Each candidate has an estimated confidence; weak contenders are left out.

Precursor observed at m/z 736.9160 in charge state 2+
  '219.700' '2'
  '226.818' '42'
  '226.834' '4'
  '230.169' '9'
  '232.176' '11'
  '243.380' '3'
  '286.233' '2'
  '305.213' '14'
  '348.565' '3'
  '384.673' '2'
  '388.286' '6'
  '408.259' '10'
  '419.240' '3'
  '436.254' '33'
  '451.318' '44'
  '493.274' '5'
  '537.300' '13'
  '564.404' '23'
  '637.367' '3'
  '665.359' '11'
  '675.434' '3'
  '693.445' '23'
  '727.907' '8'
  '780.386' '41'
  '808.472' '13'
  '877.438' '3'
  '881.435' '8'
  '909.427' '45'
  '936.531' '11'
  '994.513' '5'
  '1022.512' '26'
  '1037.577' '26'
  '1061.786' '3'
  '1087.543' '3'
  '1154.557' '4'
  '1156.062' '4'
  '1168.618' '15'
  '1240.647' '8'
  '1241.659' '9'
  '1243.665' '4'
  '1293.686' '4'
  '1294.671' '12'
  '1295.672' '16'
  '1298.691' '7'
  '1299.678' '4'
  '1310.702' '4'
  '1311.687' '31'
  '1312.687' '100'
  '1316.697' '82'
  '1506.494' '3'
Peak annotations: 451.318: y1 +K[TMTpro]; 564.404: y2 +L; 693.445: y3 +E; 808.472: y4 +D; 936.531: y5 +Q; 1037.577: y6 +T; 436.254: b1 +[TMTpro]-M; 537.300: b2 +T; 665.359: b3 +Q; 780.386: b4 +D; 909.427: b5 +E; 1022.512: b6 +L; 675.434: y3-H2O; 408.259: a1; 637.367: a3; 881.435: a5; 994.513: a6; 727.907: parent-H2O^2; 305.213: whole tag
Candidates:
- [TMTpro]-MTQDELK[TMTpro] (99%)
Mods: a TMTpro tag on the N-terminus and a TMTpro tag on K7 | Order not fixed by the main ion series: none

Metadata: Protease used: trypsin. The instrument used was Orbitrap Fusion Lumos.